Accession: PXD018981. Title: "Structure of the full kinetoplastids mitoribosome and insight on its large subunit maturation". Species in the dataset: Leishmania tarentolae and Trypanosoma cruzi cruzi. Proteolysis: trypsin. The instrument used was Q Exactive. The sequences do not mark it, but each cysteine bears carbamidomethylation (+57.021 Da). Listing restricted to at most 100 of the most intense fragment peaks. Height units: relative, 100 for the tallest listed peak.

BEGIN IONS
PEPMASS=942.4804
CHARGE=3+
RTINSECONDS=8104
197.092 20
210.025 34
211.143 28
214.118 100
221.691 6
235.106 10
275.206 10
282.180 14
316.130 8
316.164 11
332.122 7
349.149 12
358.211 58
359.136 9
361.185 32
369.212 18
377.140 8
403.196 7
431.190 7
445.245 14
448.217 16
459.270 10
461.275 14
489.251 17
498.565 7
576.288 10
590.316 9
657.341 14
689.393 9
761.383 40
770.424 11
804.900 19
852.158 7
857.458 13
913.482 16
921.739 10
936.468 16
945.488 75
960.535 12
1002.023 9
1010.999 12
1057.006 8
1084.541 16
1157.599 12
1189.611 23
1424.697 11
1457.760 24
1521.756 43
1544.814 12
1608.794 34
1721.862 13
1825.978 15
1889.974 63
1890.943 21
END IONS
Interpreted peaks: 275.206 (y2); 689.393 (y5); 960.535 (y8); 1424.697 (y12); 1521.756 (y13); 761.383 (y13(2+)); 1608.794 (y14); 804.900 (y14(2+)); 1721.862 (y15); 1889.974 (y17); 945.488 (y17(2+)); 1010.999 (y18(2+)); 1084.541 (y19(2+)); 1189.611 (y21(2+)); 214.118 (b2); 361.185 (b3); 448.217 (b4); 936.468 (b8); 1457.760 (y13-CH4SO); 913.482 (y17-CH4SO(2+)); 197.092 (b2-NH3); 431.190 (b4-NH3); 211.143 (int. PL); 235.106 (int. FS); 282.180 (int. PAL); 316.130 (int. EW); 349.149 (int. NFS); 358.211 (int. PLF); 369.212 (int. PALS); 445.245 (int. FSPL); 489.251 (int. PLFM); 657.341 (int. PLFMPA)
Call: VNFSPLFMPALSPSM[Oxidation]ETGTIVEWKK (99%)
Formula: C130H201N29O37S2
Calculated mass: 2824.4180 Da
Intensity explained: 76%
Bond coverage: 13 of 24
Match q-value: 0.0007
Measured neutral mass: 2824.419 Da
Order not shown by the fragments: V1-N2, P5-L6, P9-A10, S14-T17, G18-I20, V21-W23